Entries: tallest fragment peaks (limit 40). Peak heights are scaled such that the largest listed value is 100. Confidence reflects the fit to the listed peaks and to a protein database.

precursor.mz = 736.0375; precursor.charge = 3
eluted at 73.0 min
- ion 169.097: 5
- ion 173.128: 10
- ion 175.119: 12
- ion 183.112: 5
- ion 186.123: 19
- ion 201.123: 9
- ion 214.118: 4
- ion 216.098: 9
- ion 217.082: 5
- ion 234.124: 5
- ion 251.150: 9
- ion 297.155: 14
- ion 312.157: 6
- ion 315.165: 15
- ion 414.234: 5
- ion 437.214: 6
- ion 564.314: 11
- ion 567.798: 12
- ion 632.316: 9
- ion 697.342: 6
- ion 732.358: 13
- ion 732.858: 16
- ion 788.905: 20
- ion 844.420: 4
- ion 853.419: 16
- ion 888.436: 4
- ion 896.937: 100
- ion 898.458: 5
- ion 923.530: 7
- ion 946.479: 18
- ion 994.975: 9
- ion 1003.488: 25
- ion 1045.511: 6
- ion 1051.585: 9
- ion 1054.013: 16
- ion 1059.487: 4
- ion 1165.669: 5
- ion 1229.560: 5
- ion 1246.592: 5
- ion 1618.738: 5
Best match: VTNVSELAEEGELRDLFER
Confidence: secure, 99%
Not ruled out: none close
Mass error: -0.3 ppm
Explained intensity: 84%
Backbone bonds with an ion: 11 of 18
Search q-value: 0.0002
Taxon: Aspergillus brasiliensis
Precursor neutral mass: 2205.091 Da
Stretches of unproven order: A8-E9, G11-D15, L16-E18
Marked peaks: 896.937 (y15(2+)), 1003.488 (y17(2+)), 788.905 (y13(2+)), 186.123 (NV-28 internal), 946.479 (y16(2+)), 853.419 (y14(2+)), 1054.013 (y18(2+)), 732.858 (y12(2+)+i), 315.165 (b3), 297.155 (b3-18), 732.358 (y12(2+)), 175.119 (y1), 567.798 (y9(2+)), 564.314 (y4), 173.128 (a2), 994.975 (y17-17(2+)), 632.316 (y10(2+)), 216.098 (TN internal), 201.123 (b2), 1045.511 (y18-17(2+)), 1246.592 (y10-17), 183.112 (b2-18), 414.234 (b4), 217.082 (SE internal), 888.436 (y15-17(2+)), 214.118 (NV internal), 844.420 (y14-18(2+))

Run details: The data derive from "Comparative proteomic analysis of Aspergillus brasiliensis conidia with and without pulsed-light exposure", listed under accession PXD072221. Sample species: Aspergillus brasiliensis CBS 101740. Sample details: strain: CBS 101740; material: conidia; treatment: pulsed light; dose: 1.24 J/cm2. The digestion used trypsin. MS instrument: Q Exactive HF.